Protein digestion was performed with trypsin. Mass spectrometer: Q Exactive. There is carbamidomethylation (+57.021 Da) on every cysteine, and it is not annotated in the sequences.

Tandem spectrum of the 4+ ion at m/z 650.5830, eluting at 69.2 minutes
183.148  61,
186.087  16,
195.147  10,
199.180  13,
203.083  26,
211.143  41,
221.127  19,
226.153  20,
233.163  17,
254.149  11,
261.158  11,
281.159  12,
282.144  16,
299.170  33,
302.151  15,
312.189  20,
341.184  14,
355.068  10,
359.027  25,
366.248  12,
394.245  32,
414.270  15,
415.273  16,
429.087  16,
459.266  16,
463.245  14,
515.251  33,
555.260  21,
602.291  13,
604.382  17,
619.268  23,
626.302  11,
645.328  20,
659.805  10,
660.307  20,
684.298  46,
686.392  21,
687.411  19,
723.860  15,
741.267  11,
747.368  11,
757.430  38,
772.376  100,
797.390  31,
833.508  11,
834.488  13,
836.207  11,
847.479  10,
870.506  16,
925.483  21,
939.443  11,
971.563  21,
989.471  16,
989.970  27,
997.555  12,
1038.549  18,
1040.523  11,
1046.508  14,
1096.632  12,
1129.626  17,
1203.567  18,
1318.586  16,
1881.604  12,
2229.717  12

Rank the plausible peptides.
1. QGILPLTFADPKDYDKIEQHDR (99%)

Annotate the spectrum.
555.260 [y4], 684.298 [y5], 797.390 [y6], 925.483 [y7], 463.245 [y7++], 1040.523 [y8], 1203.567 [y9], 602.291 [y9++], 1318.586 [y10], 659.805 [y10++], 723.860 [y11++], 772.376 [y12++], 515.251 [y12+++], 626.302 [y15+++], 989.471 [y16++], 186.087 [b2], 299.170 [b3], 870.506 [b8], 281.159 [b3-H2O], 282.144 [b3-NH3], 394.245 [b4-H2O], 604.382 [b6-H2O], 1038.549 [b10-H2O], 183.148 [int LP-CO], 211.143 [int LP], 226.153 [int PK], 312.189 [int PLT], 341.184 [int DPK], 619.268 [int PKDYD], 747.368 [int PKDYDK], 989.970 [y16++ 13C]